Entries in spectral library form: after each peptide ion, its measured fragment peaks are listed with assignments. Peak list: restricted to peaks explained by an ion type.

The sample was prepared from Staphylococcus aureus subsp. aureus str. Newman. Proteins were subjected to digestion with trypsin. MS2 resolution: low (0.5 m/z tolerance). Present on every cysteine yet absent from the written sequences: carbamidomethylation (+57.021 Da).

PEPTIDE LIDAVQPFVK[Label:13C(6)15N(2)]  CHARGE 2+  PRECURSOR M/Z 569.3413
199.11/14 a2
227.24/9 b2
342.28/7 b3
413.17/10 b4
484.37/5 a5
498.35/29 y4
512.41/32 b5
560.06/59 p-H2O++
609.40/4 y5-NH3
626.43/31 y5
640.40/14 b6
709.50/13 a7
725.49/24 y6
796.62/10 y7
911.47/100 y8
983.74/10 b9
Probability correct: 99%

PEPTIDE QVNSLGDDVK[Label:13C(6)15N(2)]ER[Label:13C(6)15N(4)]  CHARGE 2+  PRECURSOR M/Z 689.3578
450.36/1 y3
524.35/1 b5-H2O
525.37/1 b5-NH3
549.37/5 y4
575.84/4 y10++
664.40/4 y5
680.61/100 p-H2O++
811.46/2 b8-H2O
818.48/1 y7-H2O
829.41/1 b8
836.48/13 y7
837.51/1 y7 13C
949.67/3 y8
1150.57/4 y10
Probability correct: 99%

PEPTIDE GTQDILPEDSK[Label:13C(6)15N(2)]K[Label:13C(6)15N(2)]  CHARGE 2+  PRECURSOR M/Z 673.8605
378.29/7 y3
384.23/4 b4-H2O
402.17/12 b4
487.37/8 a5
493.37/4 y4
497.30/17 b5-H2O
515.26/19 b5
594.76/14 y10++
610.40/24 b6-H2O
628.40/26 b6
664.68/66 p-H2O++
719.46/100 y6
720.57/5 y6 13C
814.61/4 y7-H2O
832.55/69 y7
833.61/6 y7 13C
945.72/21 y8
969.51/7 b9
1060.70/20 y9
1061.69/2 y9 13C
Probability correct: 99%

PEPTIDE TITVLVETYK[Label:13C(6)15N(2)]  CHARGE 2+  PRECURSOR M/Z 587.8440
187.11/11 a2
215.08/11 b2
298.23/2 b3-H2O
316.23/4 b3
318.27/2 y2
324.25/2 y5++
397.28/7 b4-H2O
415.28/3 b4
419.30/4 y3
548.22/13 y4
578.79/84 p-H2O++
647.42/15 y5
760.51/23 y6
857.55/4 b8
859.58/8 y7
942.72/5 y8-H2O
960.64/100 y8
1020.66/2 b9
Probability correct: 99%